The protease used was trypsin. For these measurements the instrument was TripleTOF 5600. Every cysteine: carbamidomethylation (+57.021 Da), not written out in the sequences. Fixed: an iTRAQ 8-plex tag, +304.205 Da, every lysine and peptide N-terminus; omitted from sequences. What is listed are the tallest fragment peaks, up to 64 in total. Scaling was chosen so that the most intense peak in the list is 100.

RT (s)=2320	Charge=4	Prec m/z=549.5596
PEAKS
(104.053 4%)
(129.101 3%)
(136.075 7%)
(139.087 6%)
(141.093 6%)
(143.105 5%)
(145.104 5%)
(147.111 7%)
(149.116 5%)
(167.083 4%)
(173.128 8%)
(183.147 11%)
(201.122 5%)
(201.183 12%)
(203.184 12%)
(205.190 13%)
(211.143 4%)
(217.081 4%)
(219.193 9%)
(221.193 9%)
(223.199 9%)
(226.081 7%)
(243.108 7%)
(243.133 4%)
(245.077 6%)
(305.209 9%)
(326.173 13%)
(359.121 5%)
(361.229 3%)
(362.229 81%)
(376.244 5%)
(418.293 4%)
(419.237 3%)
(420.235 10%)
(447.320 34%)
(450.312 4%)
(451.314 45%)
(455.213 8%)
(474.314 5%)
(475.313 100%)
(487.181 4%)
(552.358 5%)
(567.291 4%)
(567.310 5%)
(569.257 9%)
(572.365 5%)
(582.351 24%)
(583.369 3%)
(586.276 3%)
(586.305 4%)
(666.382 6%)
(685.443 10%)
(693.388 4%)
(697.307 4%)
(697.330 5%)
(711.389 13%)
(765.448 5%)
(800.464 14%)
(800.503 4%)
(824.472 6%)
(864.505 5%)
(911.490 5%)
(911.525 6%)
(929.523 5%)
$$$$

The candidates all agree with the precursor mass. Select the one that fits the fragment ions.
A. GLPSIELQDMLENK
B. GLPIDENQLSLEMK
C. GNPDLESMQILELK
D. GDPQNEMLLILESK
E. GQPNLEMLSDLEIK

B. Matched ions (b and y): 4 for A, 10 for B, 2 for C, 2 for D and 2 for E.

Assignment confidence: secure, 99%
Fragment assignments: 104.05: imm(M), 173.13: int(LS-CO), 183.15: int(LP-CO), 201.12: int(LS), 211.14: int(LP), 243.11: int(NQ), 243.13: int(LE), 305.21: tag ion, 362.23: b1, 447.32: a2, 451.31: y1, 475.31: b2, 572.37: b3, 582.35: y2, 685.44: b4, 693.39: y3-H2O, 697.31: int(PIDENQ), 711.39: y3, 800.46: b5, 824.47: y4, 911.53: y5, 929.52: b6